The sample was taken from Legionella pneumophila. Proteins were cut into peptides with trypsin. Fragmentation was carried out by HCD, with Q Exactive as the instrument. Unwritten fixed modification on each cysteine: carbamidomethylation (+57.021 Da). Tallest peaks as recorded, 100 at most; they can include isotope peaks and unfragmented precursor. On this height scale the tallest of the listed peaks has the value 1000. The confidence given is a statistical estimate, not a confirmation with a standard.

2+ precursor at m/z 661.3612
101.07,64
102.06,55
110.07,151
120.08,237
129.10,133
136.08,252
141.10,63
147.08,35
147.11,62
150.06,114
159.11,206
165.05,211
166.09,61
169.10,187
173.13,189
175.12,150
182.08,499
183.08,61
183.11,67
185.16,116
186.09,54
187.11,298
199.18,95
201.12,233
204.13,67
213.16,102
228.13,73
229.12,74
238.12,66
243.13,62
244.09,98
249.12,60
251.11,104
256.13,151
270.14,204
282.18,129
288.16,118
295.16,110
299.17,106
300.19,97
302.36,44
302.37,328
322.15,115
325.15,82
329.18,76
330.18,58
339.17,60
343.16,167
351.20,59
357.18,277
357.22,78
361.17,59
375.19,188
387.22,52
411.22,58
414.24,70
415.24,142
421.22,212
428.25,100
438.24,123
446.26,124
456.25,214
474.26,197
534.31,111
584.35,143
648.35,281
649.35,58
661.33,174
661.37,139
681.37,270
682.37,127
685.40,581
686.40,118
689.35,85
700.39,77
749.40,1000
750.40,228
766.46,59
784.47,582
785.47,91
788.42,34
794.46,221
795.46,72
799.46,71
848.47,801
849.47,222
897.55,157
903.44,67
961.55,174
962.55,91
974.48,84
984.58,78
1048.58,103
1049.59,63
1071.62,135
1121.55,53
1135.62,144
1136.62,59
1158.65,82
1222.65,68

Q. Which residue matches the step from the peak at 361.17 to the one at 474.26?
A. That is a gap of 113.09, so it matches leucine or isoleucine (L/I) (residue mass 113.08).

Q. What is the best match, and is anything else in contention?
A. VSSSLVTNIVM[+15.9949]R, 0.99

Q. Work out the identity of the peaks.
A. a2+ = 159.11, b2-H2O+ = 169.10, y1+ = 175.12, b2+ = 187.11, b3-H2O+ = 256.13, int SSL-H2O = 270.14, int SLV-H2O = 282.18, int SSL = 288.16, int SLV = 300.19, y2+ = 322.15, int TNI = 329.18, b4-H2O+ = 343.16, y3-CH4SO+ = 357.22, b4+ = 361.17, int SSSL = 375.19, int SSLV = 387.22, y3+ = 421.22, int LVTN = 428.25, a5+ = 446.26, b5-H2O+ = 456.25, b5+ = 474.26, y4+ = 534.31, y5-CH4SO+ = 584.35, y5+ = 648.35, y5+ isotope = 649.35, y6-CH4SO+ = 685.40, y6-CH4SO+ isotope = 686.40, y6+ = 749.40, y6+ isotope = 750.40, y7-CH4SO+ = 784.47, y7-CH4SO+ isotope = 785.47, b8+ = 788.42, y7+ = 848.47, y7+ isotope = 849.47, y8-CH4SO+ = 897.55, y8+ = 961.55, y8+ isotope = 962.55, y9-CH4SO+ = 984.58, y9+ = 1048.58, y9+ isotope = 1049.59, y10-CH4SO+ = 1071.62, y10+ = 1135.62, y10+ isotope = 1136.62, y11-CH4SO+ = 1158.65, y11+ = 1222.65
Probably co-isolated: VTFADVAGVDEAK/2 at m/z 661.34, with y1+ = 147.11, b2+ = 201.12, y7+ = 689.35, y9+ = 903.44, y10+ = 974.48, y11+ = 1121.55